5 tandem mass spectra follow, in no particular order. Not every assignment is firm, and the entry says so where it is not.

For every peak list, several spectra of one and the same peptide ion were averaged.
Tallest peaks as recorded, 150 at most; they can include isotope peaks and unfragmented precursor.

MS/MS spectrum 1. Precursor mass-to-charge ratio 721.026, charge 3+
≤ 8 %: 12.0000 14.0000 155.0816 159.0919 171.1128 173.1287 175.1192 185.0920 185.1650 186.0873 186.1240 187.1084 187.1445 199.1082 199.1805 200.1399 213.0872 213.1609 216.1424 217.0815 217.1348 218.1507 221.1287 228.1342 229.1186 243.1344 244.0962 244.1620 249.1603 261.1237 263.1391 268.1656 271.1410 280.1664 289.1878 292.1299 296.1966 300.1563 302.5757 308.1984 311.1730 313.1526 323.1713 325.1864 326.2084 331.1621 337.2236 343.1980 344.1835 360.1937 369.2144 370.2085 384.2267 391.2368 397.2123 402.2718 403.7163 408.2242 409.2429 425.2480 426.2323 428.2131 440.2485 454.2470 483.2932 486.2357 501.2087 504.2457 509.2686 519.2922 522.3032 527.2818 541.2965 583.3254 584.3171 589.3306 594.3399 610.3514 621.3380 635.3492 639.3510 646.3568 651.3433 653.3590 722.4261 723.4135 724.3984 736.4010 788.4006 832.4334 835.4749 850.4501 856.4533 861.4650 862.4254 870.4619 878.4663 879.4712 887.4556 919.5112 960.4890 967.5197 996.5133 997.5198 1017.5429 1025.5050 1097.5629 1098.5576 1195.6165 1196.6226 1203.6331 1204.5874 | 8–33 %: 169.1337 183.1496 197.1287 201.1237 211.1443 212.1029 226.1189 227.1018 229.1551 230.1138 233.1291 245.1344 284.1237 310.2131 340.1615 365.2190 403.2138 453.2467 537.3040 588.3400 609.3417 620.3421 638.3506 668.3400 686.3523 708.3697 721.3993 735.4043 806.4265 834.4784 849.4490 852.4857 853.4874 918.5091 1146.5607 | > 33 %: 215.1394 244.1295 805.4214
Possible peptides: {"LTIYQQDAMTFNFGELAAK": "90%"}
Ions assigned:
- a2, 187.1445
- b2-H2O, 197.1287
- y2-H2O, 200.1399
- y2-NH3, 201.1237
- b2, 215.1394
- b2 isotope, 216.1424
- y2, 218.1507
- y3, 289.1878
- b3-H2O, 310.2131
- y4, 402.2718
- y6, 588.3400
- y7, 735.4043
- y7 isotope, 736.4010
- y8, 849.4490
- y8 isotope, 850.4501
- b7, 862.4254
- y9, 996.5133
- y9 isotope, 997.5198
- y10, 1097.5629
- y10 isotope, 1098.5576

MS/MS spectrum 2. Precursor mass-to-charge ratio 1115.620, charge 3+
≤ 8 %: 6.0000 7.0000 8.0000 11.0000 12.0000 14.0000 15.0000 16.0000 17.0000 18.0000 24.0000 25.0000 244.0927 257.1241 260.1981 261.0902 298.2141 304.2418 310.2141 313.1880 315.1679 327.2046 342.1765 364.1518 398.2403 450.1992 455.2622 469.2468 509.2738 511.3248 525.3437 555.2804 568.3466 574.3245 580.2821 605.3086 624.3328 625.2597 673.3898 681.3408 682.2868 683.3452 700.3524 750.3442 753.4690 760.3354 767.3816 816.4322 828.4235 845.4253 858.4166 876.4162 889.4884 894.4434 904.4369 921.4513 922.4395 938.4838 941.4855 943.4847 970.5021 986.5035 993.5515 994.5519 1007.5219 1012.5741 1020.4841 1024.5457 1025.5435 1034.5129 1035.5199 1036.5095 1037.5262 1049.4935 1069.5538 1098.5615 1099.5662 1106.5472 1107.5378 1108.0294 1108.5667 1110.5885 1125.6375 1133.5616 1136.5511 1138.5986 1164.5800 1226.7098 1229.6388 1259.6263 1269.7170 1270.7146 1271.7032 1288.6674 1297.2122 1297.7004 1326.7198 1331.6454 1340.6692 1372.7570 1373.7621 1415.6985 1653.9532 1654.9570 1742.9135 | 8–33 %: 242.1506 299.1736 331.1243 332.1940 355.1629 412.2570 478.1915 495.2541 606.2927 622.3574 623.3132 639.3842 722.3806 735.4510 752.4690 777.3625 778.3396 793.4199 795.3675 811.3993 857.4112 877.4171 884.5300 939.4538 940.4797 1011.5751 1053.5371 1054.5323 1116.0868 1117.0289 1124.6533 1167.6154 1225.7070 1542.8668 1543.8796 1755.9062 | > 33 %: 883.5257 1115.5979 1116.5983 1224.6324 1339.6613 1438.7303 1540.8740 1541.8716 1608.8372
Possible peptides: {"LQVNIAIPQELSQ[Deamidated]QQLPAFTLQPIVENAIK": "30%", "LQVNIAIPQELSQQ[Deamidated]QLPAFTLQPIVENAIK": "25%", "LQVNIAIPQ[Deamidated]ELSQQQLPAFTLQPIVENAIK": "25%", "LQVNIAIPQELSQQQ[Deamidated]LPAFTLQPIVENAIK": "20%"}
Same sequence; the site is what is uncertain.
Source protein: Sensor histidine kinase BtsS (btsS, P0AD14)
Ions assigned, assuming the first:
- b2, 242.1506
- y2, 260.1981
- internal-IAI, 298.2141
- internal-NIA, 299.1736
- internal-PIV, 310.2141
- internal-VNI, 327.2046
- internal-QVN, 342.1765
- internal-PQE, 355.1629
- internal-VNIA, 398.2403
- internal-NIAI, 412.2570
- b4, 455.2622
- internal-PQELS, 555.2804
- b5, 568.3466
- y5, 574.3245
- b6-NH3, 622.3574
- internal-PIVENA, 624.3328
- b6, 639.3842
- y6, 673.3898
- b7-NH3, 735.4510
- b7, 752.4690
- b7 isotope, 753.4690
- y8, 883.5257
- y8 isotope, 884.5300
- y9-NH3, 994.5519
- y9, 1011.5751
- y9 isotope, 1012.5741
- y11, 1225.7070
- y11 isotope, 1226.7098
- y23++, 1297.2122
- y23++ isotope, 1297.7004
- y14, 1540.8740
- y14 isotope, 1541.8716
- y14 2nd isotope, 1542.8668
- y14 3rd isotope, 1543.8796
- y15, 1653.9532
- y15 isotope, 1654.9570

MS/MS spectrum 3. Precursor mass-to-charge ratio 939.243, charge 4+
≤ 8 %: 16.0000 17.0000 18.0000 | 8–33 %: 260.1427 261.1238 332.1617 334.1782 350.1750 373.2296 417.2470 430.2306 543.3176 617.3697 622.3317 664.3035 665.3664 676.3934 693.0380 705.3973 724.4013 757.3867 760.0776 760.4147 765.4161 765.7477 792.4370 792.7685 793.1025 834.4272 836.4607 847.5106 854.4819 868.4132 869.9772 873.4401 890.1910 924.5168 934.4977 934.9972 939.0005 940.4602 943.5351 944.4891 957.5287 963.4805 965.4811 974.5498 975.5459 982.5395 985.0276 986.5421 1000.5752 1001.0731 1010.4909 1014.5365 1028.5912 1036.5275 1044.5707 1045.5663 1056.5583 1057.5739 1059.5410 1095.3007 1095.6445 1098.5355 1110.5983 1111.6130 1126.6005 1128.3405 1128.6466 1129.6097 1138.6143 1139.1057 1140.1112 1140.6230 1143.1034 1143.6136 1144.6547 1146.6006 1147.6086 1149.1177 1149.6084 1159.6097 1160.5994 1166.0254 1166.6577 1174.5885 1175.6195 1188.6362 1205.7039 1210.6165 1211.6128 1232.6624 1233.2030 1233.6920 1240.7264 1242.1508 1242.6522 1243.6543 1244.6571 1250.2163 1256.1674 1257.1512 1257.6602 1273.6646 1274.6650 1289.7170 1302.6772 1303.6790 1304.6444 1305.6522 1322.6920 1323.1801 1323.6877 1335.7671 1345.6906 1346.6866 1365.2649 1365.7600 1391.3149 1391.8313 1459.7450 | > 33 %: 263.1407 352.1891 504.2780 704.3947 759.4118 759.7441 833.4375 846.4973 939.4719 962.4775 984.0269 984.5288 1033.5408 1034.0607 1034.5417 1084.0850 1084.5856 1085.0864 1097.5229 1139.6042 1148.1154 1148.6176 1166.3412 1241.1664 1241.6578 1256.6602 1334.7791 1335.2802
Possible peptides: {"MKPLSSPLQQYWQTVVERLPEPLAEESLSAQAK": "99%"}
Source protein: Bifunctional glutamine synthetase adenylyltransferase/adenylyl-removing enzyme (glnE, P30870)
Ions assigned:
- b2, 260.1427
- y4, 417.2470
- y5, 504.2780
- y6, 617.3697
- y12++, 622.3317
- y7, 704.3947
- y7 isotope, 705.3973
- y8, 833.4375
- y8 isotope, 834.4272
- b8, 854.4819
- y16++, 869.9772
- y17++, 934.4977
- y17++ isotope, 934.9972
- y9, 962.4775
- y9 isotope, 963.4805
- b9, 982.5395
- y18++, 984.0269
- y18++ isotope, 984.5288
- y18++ 2nd isotope, 985.0276
- y20++, 1084.0850
- y20++ isotope, 1084.5856
- y20++ 2nd isotope, 1085.0864
- b10, 1110.5983
- b10 isotope, 1111.6130
- y21-H2O++, 1139.1057
- y21-NH3++, 1139.6042
- y21-NH3++ isotope, 1140.1112
- y21-NH3++ 2nd isotope, 1140.6230
- b19++, 1143.1034
- b19++ isotope, 1143.6136
- y11, 1146.6006
- y11 isotope, 1147.6086
- y21++, 1148.1154
- y21++ isotope, 1148.6176
- y21++ 2nd isotope, 1149.1177
- y21++ 3rd isotope, 1149.6084
- y22++, 1241.1664
- y22++ isotope, 1241.6578
- y22++ 2nd isotope, 1242.1508
- y22++ 3rd isotope, 1242.6522
- y12, 1243.6543
- y12 isotope, 1244.6571
- b21++, 1256.1674
- b21++ isotope, 1256.6602
- b21++ 2nd isotope, 1257.1512
- b21++ 3rd isotope, 1257.6602
- b11, 1273.6646
- b11 isotope, 1274.6650
- y23++, 1322.6920
- y23++ isotope, 1323.1801
- y23++ 2nd isotope, 1323.6877
- b12, 1459.7450

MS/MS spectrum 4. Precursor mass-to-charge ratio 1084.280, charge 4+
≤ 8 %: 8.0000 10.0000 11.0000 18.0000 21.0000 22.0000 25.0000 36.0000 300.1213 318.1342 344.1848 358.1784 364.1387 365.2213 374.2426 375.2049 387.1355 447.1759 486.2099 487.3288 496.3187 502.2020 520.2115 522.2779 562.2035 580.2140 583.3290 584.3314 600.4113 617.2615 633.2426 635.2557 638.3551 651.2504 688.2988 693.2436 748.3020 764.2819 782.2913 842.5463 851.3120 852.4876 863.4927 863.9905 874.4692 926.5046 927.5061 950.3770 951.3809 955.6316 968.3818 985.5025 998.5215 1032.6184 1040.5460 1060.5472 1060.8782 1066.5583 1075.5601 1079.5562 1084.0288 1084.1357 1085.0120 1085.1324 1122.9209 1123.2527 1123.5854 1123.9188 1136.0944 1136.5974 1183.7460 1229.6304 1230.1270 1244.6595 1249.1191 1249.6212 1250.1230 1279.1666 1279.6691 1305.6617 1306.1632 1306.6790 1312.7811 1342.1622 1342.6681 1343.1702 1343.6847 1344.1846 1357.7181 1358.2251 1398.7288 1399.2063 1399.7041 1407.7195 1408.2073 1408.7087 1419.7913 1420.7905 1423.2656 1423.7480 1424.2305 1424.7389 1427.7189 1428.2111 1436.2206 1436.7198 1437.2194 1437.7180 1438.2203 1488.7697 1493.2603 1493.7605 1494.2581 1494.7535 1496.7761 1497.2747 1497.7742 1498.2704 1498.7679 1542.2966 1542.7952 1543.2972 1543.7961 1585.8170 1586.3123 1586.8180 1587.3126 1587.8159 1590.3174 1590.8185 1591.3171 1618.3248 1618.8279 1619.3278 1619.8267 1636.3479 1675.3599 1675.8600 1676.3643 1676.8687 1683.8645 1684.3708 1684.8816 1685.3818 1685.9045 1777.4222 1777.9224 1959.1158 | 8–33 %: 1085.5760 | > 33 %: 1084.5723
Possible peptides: {"MMTTDMASVPVSVIGEEVADLSHRENDIKNAINLMFWGI": "90%"}
Source protein: Toxin CcdB (ccdB, P62554)
Ions assigned:
- internal-TTD-H2O, 300.1213
- internal-TTD, 318.1342
- b3, 364.1387
- y3, 375.2049
- b4-H2O, 447.1759
- internal-PVSVI, 496.3187
- y4, 522.2779
- b5-H2O, 562.2035
- b5, 580.2140
- b6-H2O, 693.2436
- b7-H2O, 764.2819
- b7, 782.2913
- b8-H2O, 851.3120
- b9-H2O, 950.3770
- b9-H2O isotope, 951.3809
- y18++, 1079.5562
- y30+++, 1122.9209
- y30+++ isotope, 1123.2527
- y30+++ 2nd isotope, 1123.5854
- y30+++ 3rd isotope, 1123.9188
- y19++, 1136.0944
- y19++ isotope, 1136.5974
- y24-NH3++, 1399.2063
- y24-NH3++ isotope, 1399.7041
- y24++, 1407.7195
- y24++ isotope, 1408.2073
- y24++ 2nd isotope, 1408.7087
- y12, 1419.7913
- y12 isotope, 1420.7905
- y25-NH3++, 1427.7189
- y25-NH3++ isotope, 1428.2111
- y25++, 1436.2206
- y25++ isotope, 1436.7198
- y25++ 2nd isotope, 1437.2194
- y25++ 3rd isotope, 1437.7180
- y27++, 1542.2966
- y27++ isotope, 1542.7952
- y27++ 2nd isotope, 1543.2972
- y27++ 3rd isotope, 1543.7961
- y28++, 1585.8170
- y28++ isotope, 1586.3123
- y28++ 2nd isotope, 1586.8180
- y28++ 3rd isotope, 1587.3126
- y30-NH3++, 1675.3599
- y30-NH3++ isotope, 1675.8600
- y30-NH3++ 2nd isotope, 1676.3643
- y30-NH3++ 3rd isotope, 1676.8687
- y30++, 1683.8645
- y30++ isotope, 1684.3708
- y30++ 2nd isotope, 1684.8816
- y30++ 3rd isotope, 1685.3818

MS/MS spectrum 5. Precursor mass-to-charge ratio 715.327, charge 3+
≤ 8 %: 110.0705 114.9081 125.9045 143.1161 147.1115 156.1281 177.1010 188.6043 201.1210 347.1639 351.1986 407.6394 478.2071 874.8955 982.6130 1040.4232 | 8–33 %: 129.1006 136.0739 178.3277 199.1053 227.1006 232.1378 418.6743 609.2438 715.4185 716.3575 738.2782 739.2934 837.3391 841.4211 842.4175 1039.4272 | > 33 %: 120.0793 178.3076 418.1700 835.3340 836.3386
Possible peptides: {"LPVTEVSDYTGFPEMMDGR": "90%"}
Source protein: Bifunctional purine biosynthesis protein PurH (purH, P15639)
Ions assigned:
- imm(F), 120.0793
- imm(Y), 136.0739
- internal-PE-CO, 199.1053
- internal-VT, 201.1210
- internal-PE, 227.1006
- y2, 232.1378
- y3, 347.1639
- y7++, 418.1700
- y7++ isotope, 418.6743
- y4, 478.2071
- y5, 609.2438
- y6, 738.2782
- y6 isotope, 739.2934
- y7, 835.3340
- y7 isotope, 836.3386
- y7 2nd isotope, 837.3391
- b8, 841.4211
- b8 isotope, 842.4175
- y9, 1039.4272
- y9 isotope, 1040.4232

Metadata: The sample material stems from Escherichia coli. The spectra were recorded with HCD fragmentation.